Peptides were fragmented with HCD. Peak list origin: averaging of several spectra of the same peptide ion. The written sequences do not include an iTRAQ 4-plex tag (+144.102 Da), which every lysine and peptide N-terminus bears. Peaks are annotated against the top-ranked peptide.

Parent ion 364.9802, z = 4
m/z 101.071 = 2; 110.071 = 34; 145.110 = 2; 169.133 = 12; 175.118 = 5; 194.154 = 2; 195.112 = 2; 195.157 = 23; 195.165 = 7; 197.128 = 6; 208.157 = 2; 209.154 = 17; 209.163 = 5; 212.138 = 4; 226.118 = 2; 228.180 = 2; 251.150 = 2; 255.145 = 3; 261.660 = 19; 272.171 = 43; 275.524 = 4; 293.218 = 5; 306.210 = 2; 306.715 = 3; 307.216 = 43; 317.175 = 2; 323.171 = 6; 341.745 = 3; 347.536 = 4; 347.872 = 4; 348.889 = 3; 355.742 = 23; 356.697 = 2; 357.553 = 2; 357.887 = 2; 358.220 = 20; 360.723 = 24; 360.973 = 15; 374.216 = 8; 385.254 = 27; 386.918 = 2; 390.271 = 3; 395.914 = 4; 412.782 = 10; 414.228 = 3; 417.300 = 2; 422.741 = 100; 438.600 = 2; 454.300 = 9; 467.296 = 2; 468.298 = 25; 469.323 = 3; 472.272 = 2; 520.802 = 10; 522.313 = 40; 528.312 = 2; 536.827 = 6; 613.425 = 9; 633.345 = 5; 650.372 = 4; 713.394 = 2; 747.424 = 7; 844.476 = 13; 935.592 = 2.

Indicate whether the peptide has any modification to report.
No, none.

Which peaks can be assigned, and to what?
175.118 y1 | 272.171 y2 | 385.254 y3 | 522.313 y4 | 261.660 y4^2 | 650.372 y5 | 747.424 y6 | 374.216 y6^2 | 844.476 y7 | 422.741 y7^2 | 472.272 y8^2 | 520.802 y9^2 | 347.536 y9^3 | 417.300 b1 | 209.154 b1^2 | 613.425 b3 | 307.216 b3^2 | 355.742 b4^2 | 935.592 b6 | 468.298 b6^2 | 536.827 b7^2 | 358.220 b7^3 | 395.914 b8^3 | 255.145 y2-NH3 | 633.345 y5-NH3 | 317.175 y5-NH3^2 | 414.228 y7-NH3^2 | 528.312 b7-NH3^2 | 360.723 p-NH3^4 | 169.133 PV-CO internal | 195.112 PP internal | 197.128 PV internal | 226.118 PQ internal | 251.150 HI internal | 323.171 PPQ internal | 101.071 immonium Q | 110.071 immonium H | 145.110 whole tag | 347.872 y9^3 M+1 | 360.973 p-NH3^4 M+1

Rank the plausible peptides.
KPVPPQHIPR
Confidence: almost certain
Alternatives: n/a

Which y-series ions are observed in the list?
y1, y2, y3, y4, y5, y6, y7, y8 and y9.

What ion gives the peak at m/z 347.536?
The peak at m/z 347.536 comes from y9^3, that is, the last 9 residues (PVPPQHIPR), charge 3+.